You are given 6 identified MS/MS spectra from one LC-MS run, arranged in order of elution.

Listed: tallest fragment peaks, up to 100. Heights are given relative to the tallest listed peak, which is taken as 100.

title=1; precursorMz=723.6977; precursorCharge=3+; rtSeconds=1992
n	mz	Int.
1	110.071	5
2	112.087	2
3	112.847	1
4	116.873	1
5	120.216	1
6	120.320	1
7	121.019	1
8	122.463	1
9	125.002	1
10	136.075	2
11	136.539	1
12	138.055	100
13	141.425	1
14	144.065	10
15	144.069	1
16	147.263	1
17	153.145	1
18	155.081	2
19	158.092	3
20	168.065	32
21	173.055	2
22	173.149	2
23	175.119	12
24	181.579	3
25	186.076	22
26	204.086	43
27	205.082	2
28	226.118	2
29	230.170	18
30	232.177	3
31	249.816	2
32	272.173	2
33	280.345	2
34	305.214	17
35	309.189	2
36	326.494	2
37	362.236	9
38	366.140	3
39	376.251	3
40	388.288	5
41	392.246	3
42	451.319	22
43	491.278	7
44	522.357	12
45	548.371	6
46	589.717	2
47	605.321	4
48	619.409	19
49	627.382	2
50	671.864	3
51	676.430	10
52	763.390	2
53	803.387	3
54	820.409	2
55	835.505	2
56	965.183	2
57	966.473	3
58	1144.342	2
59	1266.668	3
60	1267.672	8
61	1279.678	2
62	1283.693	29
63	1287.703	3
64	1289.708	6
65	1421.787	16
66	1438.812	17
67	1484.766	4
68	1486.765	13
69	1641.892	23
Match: (+304.21)-GEN(+730.26)GTGPAK(+304.21), 0.90
Modified residues: a TMTpro tag on the N-terminus, an N-glycan of composition HexNAc2Hex2 on N3 and a TMTpro tag on K9; Calculated monoisotopic mass: 2168.0717 Da; Cleavages seen: 7 of 8
Assigned peaks:
451.319 y1
522.357 y2
619.409 y3
676.430 y4
362.236 b1
491.278 b2
605.321 b3
763.390 b5
820.409 b6
803.387 b6-NH3
138.055 HexNAc fragment
144.065 HexNAc fragment
168.065 HexNAc-2H2O
186.076 HexNAc-H2O
204.086 HexNAc
366.140 HexHexNAc
1438.812 Y0
1641.892 Y1
155.081 int GP
226.118 int GPA
305.214 cleaved tag

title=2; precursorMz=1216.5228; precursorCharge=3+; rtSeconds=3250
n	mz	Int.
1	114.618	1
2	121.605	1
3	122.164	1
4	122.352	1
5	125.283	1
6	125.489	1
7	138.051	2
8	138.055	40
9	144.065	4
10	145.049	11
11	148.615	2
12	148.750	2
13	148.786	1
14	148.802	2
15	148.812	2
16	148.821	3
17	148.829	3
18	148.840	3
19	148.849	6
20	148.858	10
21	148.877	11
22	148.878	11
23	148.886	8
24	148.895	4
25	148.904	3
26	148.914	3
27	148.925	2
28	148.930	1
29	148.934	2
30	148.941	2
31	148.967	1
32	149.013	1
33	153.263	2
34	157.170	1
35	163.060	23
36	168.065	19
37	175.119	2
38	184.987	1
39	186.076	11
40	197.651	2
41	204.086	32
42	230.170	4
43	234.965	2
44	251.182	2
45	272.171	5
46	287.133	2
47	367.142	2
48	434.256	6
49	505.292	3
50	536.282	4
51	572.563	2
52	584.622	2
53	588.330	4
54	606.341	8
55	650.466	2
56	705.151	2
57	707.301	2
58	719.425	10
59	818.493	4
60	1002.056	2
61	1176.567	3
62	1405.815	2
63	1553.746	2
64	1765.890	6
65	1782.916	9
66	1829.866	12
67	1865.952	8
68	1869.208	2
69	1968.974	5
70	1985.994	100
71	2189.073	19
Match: (+304.21)-EATIVGEN(+1864.63)ETYPR, 0.90
Modified residues: a TMTpro tag on the N-terminus and an N-glycan of composition HexNAc2Hex9 on N8; Calculated monoisotopic mass: 3646.5462 Da; Cleavages seen: 8 of 12
Assigned peaks:
175.119 y1
272.171 y2
536.282 y4
434.256 b1
505.292 b2
606.341 b3
719.425 b4
818.493 b5
588.330 b3-H2O
138.055 HexNAc fragment
144.065 HexNAc fragment
168.065 HexNAc-2H2O
186.076 HexNAc-H2O
204.086 HexNAc
1782.916 Y0
1985.994 Y1
2189.073 Y2

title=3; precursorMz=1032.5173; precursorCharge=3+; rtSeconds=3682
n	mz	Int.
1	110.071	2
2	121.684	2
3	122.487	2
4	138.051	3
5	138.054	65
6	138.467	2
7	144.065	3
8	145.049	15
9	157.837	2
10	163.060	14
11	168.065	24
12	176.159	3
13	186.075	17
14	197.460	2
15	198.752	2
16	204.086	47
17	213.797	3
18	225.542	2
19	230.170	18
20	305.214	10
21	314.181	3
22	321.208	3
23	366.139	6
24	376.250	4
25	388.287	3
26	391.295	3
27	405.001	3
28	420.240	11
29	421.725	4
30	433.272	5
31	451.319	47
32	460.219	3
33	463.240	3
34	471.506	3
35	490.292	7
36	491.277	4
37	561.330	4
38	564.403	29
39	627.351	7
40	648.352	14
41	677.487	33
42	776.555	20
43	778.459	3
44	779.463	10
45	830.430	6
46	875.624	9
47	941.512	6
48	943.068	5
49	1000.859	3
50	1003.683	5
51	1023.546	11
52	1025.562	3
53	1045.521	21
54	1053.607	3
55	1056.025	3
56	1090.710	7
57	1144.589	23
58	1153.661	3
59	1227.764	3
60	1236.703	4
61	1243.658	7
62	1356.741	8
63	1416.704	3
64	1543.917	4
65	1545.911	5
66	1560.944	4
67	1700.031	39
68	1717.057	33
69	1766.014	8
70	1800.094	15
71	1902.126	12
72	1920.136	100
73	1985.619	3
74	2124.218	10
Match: (+304.21)-AN(+1378.48)HSGAVVLLK(+304.21), 0.90
Modified residues: a TMTpro tag on the N-terminus, an N-glycan of composition HexNAc2Hex6 on N2 and a TMTpro tag on K11; Calculated monoisotopic mass: 3094.5300 Da; Cleavages seen: 9 of 10
Assigned peaks:
451.319 y1
564.403 y2
677.487 y3
776.555 y4
875.624 y5
1003.683 y7
1090.710 y8
1227.764 y9
376.250 b1
490.292 b2
627.351 b3
314.181 b3 2+
421.725 b6 2+
941.512 b7
1153.661 b9
1023.546 b8-NH3
138.054 HexNAc fragment
144.065 HexNAc fragment
168.065 HexNAc-2H2O
186.075 HexNAc-H2O
204.086 HexNAc
366.139 HexHexNAc
1717.057 Y0
1920.136 Y1
110.071 imm H
305.214 cleaved tag

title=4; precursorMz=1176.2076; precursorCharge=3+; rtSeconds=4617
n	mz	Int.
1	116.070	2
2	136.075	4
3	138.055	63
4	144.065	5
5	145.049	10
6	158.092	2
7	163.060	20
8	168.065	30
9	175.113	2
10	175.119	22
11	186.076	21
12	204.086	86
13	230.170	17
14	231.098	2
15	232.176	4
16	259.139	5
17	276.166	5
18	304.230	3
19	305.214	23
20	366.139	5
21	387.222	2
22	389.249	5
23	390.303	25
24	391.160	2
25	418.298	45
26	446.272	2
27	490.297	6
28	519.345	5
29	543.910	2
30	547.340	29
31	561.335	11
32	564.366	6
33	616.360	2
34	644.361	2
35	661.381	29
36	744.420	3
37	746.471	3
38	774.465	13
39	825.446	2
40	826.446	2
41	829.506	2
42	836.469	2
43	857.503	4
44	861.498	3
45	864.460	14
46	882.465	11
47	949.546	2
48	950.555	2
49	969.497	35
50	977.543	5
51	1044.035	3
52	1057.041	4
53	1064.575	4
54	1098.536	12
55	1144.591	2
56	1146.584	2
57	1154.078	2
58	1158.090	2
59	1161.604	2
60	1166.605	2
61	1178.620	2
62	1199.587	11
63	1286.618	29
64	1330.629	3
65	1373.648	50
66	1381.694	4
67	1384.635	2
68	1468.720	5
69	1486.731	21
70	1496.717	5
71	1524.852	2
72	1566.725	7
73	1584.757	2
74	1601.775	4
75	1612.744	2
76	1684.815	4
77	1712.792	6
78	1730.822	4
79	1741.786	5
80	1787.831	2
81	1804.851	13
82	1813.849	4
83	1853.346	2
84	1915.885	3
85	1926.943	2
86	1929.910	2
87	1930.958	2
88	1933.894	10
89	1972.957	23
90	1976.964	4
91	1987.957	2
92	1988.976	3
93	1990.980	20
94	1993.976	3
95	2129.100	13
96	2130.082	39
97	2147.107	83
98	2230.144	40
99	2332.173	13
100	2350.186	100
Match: (+304.21)-LEN(+1378.48)LSSTESGYTATLTR picked at isotope +1, 0.90
Modified residues: a TMTpro tag on the N-terminus and an N-glycan of composition HexNAc2Hex6 on N3; Calculated monoisotopic mass: 3524.5835 Da; Cleavages seen: 15 of 16
Assigned peaks:
175.119 y1
276.166 y2
389.249 y3
490.297 y4
561.335 y5
825.446 y7
882.465 y8
969.497 y9
1098.536 y10
1199.587 y11
1286.618 y12
1373.648 y13
1486.731 y14
418.298 b1
547.340 b2
661.381 b3
774.465 b4
861.498 b5
1178.620 b8
158.092 y1-NH3
259.139 y2-NH3
864.460 y8-H2O
1712.792 y16-NH3
644.361 b3-NH3
1468.720 b11-NH3
390.303 a1
519.345 a2
746.471 a4
138.055 HexNAc fragment
144.065 HexNAc fragment
168.065 HexNAc-2H2O
186.076 HexNAc-H2O
204.086 HexNAc
366.139 HexHexNAc
2147.107 Y0
2350.186 Y1
231.098 int TE
387.222 int TATL
136.075 imm Y
305.214 cleaved tag
826.446 y7 isotope

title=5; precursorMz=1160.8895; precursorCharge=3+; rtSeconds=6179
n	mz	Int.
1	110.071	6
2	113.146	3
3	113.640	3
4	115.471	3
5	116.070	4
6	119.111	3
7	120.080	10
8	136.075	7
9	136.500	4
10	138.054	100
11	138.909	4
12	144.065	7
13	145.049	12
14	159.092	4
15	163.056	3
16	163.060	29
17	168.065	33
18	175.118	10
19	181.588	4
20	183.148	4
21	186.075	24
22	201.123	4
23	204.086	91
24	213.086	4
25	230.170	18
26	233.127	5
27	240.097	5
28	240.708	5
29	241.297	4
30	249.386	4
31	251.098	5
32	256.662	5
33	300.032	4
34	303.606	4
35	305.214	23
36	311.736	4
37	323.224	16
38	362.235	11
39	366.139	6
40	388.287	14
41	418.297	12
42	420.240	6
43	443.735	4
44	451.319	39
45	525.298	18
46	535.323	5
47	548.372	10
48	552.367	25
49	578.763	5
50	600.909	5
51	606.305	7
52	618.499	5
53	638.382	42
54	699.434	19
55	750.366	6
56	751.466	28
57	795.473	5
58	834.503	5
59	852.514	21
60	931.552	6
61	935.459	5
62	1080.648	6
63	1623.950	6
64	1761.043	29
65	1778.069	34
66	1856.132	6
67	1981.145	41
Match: (+304.21)-GYLLTLN(+1702.58)FTK(+304.21), 0.90
Modified residues: a TMTpro tag on the N-terminus, an N-glycan of composition HexNAc2Hex8 on N7 and a TMTpro tag on K10; Calculated monoisotopic mass: 3479.6448 Da; Cleavages seen: 8 of 9
Assigned peaks:
451.319 y1
552.367 y2
699.434 y3
362.235 b1
525.298 b2
638.382 b3
751.466 b4
852.514 b5
795.473 y4-H2O
834.503 b5-H2O
138.054 HexNAc fragment
144.065 HexNAc fragment
168.065 HexNAc-2H2O
186.075 HexNAc-H2O
204.086 HexNAc
366.139 HexHexNAc
1778.069 Y0
1981.145 Y1
120.080 imm F
136.075 imm Y
305.214 cleaved tag

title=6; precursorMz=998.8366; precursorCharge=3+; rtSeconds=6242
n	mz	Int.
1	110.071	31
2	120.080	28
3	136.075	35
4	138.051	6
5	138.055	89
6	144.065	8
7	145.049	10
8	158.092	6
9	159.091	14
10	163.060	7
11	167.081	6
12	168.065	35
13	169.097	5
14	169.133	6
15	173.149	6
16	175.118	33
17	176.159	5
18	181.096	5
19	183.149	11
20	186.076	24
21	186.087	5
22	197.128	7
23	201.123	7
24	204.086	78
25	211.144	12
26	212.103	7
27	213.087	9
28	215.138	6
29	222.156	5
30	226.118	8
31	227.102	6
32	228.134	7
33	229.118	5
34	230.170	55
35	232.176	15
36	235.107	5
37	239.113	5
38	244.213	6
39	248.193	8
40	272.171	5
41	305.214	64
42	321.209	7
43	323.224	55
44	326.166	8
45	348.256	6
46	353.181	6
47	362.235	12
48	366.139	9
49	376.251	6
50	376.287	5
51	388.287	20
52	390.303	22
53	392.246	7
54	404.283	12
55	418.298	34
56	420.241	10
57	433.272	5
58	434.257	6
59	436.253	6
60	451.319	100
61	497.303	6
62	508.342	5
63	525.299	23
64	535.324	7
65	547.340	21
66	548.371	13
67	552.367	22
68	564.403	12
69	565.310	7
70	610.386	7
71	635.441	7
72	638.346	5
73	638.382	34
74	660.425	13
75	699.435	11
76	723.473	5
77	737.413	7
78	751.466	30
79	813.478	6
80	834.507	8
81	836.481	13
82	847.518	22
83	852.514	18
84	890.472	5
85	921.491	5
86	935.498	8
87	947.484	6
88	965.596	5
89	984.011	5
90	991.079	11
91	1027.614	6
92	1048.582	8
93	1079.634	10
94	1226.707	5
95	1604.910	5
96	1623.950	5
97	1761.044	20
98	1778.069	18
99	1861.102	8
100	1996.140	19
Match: (+304.21)-GYLLTLN(+1216.42)FTK(+304.21), 0.90
Modified residues: a TMTpro tag on the N-terminus, an N-glycan of composition HexNAc2Hex5 on N7 and a TMTpro tag on K10; Calculated monoisotopic mass: 2993.4864 Da; Cleavages seen: 9 of 9
Assigned peaks:
451.319 y1
552.367 y2
699.435 y3
813.478 y4
1027.614 y6
362.235 b1
525.299 b2
638.382 b3
751.466 b4
852.514 b5
965.596 b6
1079.634 b7
1226.707 b8
834.507 b5-H2O
497.303 a2
610.386 a3
723.473 a4
138.055 HexNAc fragment
144.065 HexNAc fragment
168.065 HexNAc-2H2O
186.076 HexNAc-H2O
204.086 HexNAc
366.139 HexHexNAc
991.079 Y1 2+
1778.069 Y0
197.128 int LT-H2O
215.138 int LT
228.134 int LN
120.080 imm F
136.075 imm Y
305.214 cleaved tag

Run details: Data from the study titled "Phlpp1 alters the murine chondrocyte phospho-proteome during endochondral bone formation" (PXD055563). Organism: Mus musculus. The sample: material: chondrocytes; extract: total protein (unenriched); fraction: 09. Proteins were proteolysed with trypsin. Source instrument: Orbitrap Fusion Lumos.